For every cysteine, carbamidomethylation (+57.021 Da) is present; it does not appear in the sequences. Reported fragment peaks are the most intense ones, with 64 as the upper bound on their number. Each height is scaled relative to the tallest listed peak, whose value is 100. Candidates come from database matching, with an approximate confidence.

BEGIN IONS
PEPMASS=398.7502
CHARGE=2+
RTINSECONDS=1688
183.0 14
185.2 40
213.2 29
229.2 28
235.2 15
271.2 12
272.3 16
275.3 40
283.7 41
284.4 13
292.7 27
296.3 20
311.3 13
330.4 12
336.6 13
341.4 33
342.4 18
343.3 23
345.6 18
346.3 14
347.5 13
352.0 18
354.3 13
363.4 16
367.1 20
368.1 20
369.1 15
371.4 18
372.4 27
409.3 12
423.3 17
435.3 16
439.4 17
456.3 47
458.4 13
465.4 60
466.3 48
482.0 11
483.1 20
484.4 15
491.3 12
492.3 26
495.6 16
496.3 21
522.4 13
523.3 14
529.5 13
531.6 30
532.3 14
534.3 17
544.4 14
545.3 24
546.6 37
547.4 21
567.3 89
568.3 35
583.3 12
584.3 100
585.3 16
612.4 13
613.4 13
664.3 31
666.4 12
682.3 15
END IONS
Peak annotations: 185.2 [y1 or a2], 213.2 [b2], 272.3 [y2], 341.4 [b3], 343.3 [y3], 456.3 [y4], 584.3 [y5], 585.3 [y5 iso1], 612.4 [b6], 666.4 [y6-NH3]
ID: LVQIASR[+10.0083]
Conf.: 99%
PTMs: a heavy SILAC label on R7; Error: +2.1 ppm; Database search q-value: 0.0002; Measured neutral mass: 795.486 Da; Order not shown by the fragments: L1-V2

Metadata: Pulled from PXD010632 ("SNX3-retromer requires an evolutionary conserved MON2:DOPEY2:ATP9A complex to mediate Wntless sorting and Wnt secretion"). Sample organism: Homo sapiens. Sample conditions: strain: RPE-1; material: cell lysate; extract: GFP nanotrap immunoprecipitation; silac channels: GFP (light), GFP-SNX3 (medium), GFP-SNX12 (heavy). The proteins underwent trypsin digestion. MS2 spectra: CID, acquired on LTQ Orbitrap Velos. Fragment m/z values are accurate only to about 0.5.